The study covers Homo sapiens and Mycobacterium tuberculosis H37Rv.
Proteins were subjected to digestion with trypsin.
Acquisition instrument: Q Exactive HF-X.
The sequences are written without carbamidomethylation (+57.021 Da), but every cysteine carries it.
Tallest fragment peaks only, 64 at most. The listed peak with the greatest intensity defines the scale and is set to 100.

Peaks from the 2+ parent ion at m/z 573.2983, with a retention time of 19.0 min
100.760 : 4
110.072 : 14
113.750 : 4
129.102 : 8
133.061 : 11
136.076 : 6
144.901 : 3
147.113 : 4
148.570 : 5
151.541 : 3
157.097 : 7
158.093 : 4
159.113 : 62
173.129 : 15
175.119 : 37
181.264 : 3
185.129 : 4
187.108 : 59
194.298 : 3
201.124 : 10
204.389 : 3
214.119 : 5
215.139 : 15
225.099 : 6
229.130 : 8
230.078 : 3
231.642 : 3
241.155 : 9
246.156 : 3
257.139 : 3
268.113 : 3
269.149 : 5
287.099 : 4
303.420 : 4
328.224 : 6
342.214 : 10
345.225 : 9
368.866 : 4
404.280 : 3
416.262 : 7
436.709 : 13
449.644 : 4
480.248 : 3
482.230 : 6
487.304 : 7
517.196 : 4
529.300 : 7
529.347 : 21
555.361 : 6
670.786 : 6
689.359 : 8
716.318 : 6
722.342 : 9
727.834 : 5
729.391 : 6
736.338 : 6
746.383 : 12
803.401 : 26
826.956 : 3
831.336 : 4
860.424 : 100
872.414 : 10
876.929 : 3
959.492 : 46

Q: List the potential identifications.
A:
#1 SVVGGGDSAAAVR [high, 99%]

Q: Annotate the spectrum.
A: 175.119 -> y1 +R; 345.225 -> y3 +AV; 416.262 -> y4 +A; 487.304 -> y5 +A; 689.359 -> y7 +DS; 746.383 -> y8 +G; 803.401 -> y9 +G; 860.424 -> y10 +G; 959.492 -> y11 +V; 480.248 -> y11++; 187.108 -> b2 +SV; 872.414 -> b11; 158.093 -> y1-NH3; 159.113 -> a2; 129.102 -> internal-VG-CO; 157.097 -> internal-VG; 214.119 -> internal-VGG; 230.078 -> internal-GGD; 287.099 -> internal-GGGD

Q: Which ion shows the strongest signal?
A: m/z 860.424 = y10; the last 10 residues (GGGDSAAAVR), charge 1+.

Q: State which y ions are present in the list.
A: y1, y3, y4, y5, y7, y8, y9, y10 and y11.

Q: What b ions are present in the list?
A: b2 and b11.